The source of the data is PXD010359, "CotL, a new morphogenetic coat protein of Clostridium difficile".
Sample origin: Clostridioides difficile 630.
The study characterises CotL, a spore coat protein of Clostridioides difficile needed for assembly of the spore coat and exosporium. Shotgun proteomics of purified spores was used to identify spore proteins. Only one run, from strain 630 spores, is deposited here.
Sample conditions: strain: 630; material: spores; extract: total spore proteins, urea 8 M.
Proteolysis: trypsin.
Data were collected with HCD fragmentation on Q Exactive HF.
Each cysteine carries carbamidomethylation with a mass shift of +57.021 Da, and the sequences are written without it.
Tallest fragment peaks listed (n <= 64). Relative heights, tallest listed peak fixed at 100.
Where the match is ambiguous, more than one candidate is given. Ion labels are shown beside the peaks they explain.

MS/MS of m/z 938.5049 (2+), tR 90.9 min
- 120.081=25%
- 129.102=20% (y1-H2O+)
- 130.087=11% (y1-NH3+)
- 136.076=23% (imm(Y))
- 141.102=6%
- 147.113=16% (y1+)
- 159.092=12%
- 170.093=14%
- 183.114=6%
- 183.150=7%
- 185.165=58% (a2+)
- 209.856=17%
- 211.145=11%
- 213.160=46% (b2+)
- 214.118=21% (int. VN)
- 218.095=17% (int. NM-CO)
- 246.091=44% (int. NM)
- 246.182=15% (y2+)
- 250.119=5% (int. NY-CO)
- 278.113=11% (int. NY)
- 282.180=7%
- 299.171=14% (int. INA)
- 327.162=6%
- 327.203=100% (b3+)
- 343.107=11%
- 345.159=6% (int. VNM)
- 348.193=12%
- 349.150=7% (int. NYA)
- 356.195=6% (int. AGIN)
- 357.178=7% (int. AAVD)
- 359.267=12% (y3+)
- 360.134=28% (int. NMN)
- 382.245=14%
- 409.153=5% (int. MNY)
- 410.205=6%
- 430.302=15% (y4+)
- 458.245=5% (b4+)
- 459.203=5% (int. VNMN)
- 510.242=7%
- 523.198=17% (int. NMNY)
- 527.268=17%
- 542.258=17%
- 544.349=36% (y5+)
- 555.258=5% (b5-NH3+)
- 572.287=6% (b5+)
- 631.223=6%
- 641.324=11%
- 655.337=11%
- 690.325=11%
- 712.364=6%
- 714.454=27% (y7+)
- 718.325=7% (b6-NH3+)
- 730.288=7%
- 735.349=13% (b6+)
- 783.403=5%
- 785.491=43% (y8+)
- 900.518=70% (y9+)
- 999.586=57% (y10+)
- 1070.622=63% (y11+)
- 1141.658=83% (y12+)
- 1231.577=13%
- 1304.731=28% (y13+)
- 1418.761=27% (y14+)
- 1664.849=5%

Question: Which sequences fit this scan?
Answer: IVNMNYAAVDAGINALVK
Assignment confidence: almost certain

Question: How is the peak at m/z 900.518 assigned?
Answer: m/z 900.518 is assigned as y9+, that is, the last 9 residues (DAGINALVK), charge 1+.

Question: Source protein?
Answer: Pyruvate:ferredoxin oxidoreductase (pfo, Q183B6), residues 596 to 613.